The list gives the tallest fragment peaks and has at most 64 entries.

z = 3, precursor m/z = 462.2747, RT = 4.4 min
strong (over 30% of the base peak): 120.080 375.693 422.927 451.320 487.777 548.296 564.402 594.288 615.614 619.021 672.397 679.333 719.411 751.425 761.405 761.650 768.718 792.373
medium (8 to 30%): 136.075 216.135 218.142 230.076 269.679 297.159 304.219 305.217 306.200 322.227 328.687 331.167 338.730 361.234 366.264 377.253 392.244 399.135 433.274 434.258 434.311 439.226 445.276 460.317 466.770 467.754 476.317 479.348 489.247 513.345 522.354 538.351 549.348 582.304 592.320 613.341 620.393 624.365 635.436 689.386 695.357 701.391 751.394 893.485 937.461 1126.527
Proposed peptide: [TMTpro]-QDMAALK[TMTpro]
Confidence: secure
Mods: a TMTpro tag on the N-terminus and a TMTpro tag on K7 | Explained intensity: 16% | Bonds covered: 6 of 6 | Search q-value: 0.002 | From protein: Probable cysteine--tRNA ligase, mitochondrial (CARS2, Q9HA77) | Position in protein: 149-155 | Observed mass: 1383.802 Da
Interpreted peaks: 548.296 (b(2)); 451.320 (y(1)); 564.402 (y(2)); 679.333 (b(3)); 433.274 (b(1)); 635.436 (y(3))

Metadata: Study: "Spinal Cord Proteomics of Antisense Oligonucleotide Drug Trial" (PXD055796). The sample is from Homo sapiens. The peptides come from proteins digested with trypsin. Spectra were recorded on Orbitrap Astral using HCD fragmentation.